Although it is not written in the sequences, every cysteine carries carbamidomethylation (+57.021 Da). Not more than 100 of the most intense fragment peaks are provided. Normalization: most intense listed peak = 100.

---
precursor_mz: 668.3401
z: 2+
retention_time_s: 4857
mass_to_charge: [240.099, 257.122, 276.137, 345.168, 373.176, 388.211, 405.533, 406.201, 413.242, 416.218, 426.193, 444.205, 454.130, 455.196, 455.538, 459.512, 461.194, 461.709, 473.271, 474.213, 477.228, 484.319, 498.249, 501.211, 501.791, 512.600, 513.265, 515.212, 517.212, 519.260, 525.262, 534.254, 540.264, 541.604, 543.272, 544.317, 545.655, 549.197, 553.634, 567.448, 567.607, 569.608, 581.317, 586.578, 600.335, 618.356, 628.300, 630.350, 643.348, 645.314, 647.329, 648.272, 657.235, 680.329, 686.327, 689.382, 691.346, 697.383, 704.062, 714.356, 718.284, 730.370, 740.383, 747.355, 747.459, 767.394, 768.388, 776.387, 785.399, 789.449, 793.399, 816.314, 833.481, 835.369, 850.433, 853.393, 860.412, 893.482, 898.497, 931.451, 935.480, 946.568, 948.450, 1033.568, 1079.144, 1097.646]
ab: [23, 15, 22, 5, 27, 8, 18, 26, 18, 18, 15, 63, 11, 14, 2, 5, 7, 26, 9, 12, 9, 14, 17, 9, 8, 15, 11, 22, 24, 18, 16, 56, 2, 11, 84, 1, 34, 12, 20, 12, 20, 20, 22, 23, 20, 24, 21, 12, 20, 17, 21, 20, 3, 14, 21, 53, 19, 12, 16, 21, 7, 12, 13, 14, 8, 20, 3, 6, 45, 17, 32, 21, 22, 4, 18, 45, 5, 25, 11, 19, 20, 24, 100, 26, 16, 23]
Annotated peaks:
257.122: y2-H2O
373.176: b4
388.211: y3
426.193: b5-H2O
444.205: b5
525.262: b6-H2O
534.254: y4-NH3
543.272: b6
680.329: y5
767.394: b8-H2O
776.387: y6-NH3
785.399: b8
793.399: y6
948.450: b9
Ranking: {"SGEVAVLEYLQQ": "99%"}
Mods: none
Molecular formula: C59H94N14O21
Precursor error: -4.6 ppm
Share of listed intensity explained: 30%
Observed mass: 1334.666 Da
Order taken from the database: S1-V4, L10-Q12

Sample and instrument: Protease for the digest: trypsin. Analysis was carried out on timsTOF Pro.